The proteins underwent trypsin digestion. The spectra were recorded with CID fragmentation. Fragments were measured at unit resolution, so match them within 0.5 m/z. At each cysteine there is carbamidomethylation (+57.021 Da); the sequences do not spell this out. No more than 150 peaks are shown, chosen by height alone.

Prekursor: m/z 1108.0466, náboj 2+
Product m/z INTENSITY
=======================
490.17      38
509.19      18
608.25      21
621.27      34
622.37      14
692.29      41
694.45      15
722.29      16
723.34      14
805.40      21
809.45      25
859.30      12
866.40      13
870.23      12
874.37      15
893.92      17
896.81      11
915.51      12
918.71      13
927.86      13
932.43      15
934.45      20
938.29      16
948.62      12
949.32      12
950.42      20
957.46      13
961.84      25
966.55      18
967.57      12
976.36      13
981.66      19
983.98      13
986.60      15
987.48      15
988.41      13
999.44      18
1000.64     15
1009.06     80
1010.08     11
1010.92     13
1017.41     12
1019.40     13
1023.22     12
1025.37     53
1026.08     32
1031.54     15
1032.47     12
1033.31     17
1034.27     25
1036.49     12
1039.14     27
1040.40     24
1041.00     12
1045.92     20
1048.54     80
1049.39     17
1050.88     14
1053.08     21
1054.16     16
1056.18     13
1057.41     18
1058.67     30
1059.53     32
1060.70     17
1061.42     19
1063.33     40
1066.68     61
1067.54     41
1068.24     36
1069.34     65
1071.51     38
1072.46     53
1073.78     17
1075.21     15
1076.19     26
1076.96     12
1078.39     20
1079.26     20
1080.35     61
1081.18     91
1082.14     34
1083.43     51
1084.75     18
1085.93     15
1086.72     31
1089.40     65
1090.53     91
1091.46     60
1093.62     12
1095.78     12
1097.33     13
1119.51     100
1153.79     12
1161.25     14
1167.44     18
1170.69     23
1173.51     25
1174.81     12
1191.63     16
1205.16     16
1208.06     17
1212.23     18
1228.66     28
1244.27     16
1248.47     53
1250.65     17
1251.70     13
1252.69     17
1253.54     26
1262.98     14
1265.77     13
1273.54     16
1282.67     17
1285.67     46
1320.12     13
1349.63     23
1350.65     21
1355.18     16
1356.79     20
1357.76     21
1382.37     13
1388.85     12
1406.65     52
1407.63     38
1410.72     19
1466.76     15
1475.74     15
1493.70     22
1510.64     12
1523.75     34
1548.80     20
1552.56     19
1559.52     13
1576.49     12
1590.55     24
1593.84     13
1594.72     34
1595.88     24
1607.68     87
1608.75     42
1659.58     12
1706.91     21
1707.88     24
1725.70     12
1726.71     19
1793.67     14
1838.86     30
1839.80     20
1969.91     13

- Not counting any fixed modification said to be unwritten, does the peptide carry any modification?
  No reportable modification.

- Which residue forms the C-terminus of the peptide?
  Arginine (R)

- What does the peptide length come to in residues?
  It contains 20 residues.

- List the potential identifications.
  VVYFVNSGTEANELAMLMAR
P(correct): 99%

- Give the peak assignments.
  490.17 = y4, 509.19 = b4, 608.25 = b5, 621.27 = y5, 622.37 = y5 isotope, 692.29 = y6, 722.29 = b6, 805.40 = y7, 809.45 = b7, 866.40 = b8, 934.45 = y8, 949.32 = b9-H2O, 950.42 = b9-NH3, 1009.06 = y18^2+, 1048.54 = y9, 1049.39 = y9 isotope, 1058.67 = y19^2+, 1119.51 = y10, 1167.44 = b11, 1248.47 = y11, 1349.63 = y12, 1350.65 = y12 isotope, 1406.65 = y13, 1407.63 = y13 isotope, 1493.70 = y14, 1523.75 = b14, 1594.72 = b15, 1595.88 = b15 isotope, 1607.68 = y15, 1608.75 = y15 isotope, 1706.91 = y16, 1707.88 = y16 isotope, 1725.70 = b16, 1838.86 = b17, 1839.80 = b17 isotope, 1969.91 = b18

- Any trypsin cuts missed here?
  The peptide contains none.

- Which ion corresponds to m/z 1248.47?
  It is y11 at m/z 1248.47: the last 11 residues (EANELAMLMAR), charge 1+.

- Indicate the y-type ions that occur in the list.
  y4, y5, y6, y7, y8, y9, y10, y11, y12, y13, y14, y15, y16, y18 and y19.

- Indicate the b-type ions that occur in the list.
  b4, b5, b6, b7, b8, b11, b14, b15, b16, b17 and b18.